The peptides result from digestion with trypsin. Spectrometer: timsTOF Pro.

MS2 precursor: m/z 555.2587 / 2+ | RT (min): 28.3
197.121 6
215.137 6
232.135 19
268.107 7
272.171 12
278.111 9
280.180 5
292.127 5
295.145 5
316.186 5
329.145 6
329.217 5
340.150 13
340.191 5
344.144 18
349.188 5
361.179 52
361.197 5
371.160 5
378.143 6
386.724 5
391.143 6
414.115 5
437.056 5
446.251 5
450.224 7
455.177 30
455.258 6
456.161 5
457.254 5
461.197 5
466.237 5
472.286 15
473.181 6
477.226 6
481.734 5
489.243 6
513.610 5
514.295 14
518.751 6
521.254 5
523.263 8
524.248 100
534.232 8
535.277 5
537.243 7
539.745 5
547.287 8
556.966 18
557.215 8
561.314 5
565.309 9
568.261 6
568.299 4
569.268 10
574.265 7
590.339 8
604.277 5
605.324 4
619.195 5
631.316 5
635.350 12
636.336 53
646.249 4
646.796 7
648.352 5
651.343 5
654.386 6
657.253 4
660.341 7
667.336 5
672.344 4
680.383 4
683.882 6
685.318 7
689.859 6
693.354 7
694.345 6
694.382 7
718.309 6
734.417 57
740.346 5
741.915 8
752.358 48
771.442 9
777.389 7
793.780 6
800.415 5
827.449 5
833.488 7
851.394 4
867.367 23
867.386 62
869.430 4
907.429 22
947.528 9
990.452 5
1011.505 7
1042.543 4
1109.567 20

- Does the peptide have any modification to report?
  Yes, the peptide bears deamidation on Q7.

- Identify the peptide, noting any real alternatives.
  ELDDLYQ[+0.9840]GR
How sure: confident

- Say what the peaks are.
  a2 215.14
b3-H2O 340.15
int. LDD 344.14
y3 361.18
b4-H2O 455.18
b4 473.18
y8-H2O(2+) 481.73
y4 524.25
b5-H2O 568.26
y6 752.36
y7 867.39